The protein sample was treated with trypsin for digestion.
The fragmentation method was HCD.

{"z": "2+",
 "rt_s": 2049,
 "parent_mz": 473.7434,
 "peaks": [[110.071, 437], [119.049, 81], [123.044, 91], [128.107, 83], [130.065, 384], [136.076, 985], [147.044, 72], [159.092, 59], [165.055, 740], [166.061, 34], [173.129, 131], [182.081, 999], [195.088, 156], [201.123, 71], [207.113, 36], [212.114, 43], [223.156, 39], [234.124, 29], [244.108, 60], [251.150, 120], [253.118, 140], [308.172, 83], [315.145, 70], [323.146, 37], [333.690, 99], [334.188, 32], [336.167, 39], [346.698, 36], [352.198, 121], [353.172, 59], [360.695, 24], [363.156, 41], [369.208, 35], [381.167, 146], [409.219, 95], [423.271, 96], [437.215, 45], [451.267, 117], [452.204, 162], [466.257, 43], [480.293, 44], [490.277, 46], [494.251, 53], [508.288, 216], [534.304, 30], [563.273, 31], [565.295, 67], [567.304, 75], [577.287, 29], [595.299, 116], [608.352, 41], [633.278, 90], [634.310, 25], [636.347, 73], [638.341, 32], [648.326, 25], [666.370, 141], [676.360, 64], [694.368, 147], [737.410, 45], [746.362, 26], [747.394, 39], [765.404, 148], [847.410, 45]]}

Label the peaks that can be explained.
y1 +Y at 182.081, y2 +A at 253.118, y5 +HGW at 633.278, y6 +I at 746.362, y7 +T at 847.410, b2 +VT at 201.123, b4 +IH at 451.267, b5 +G at 508.288, b6 +W at 694.368, b7 +A at 765.404, b5-H2O at 490.277, b6-H2O at 676.360, b7-H2O at 747.394, a2 at 173.129, a4 at 423.271, a5 at 480.293, a6 at 666.370, a7 at 737.410, internal HG at 195.088, internal IH-CO at 223.156, internal GW at 244.108, internal IH at 251.150, internal IHG at 308.172, internal GWA at 315.145, internal TIH-H2O at 334.188, internal TIH at 352.198, internal HGW at 381.167, internal TIHG at 409.219, internal HGWA at 452.204, internal IHGW at 494.251, Imm-H at 110.071, Imm-Y at 136.076, Imm-W at 159.092

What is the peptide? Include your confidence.
VTIHGWAY [confident]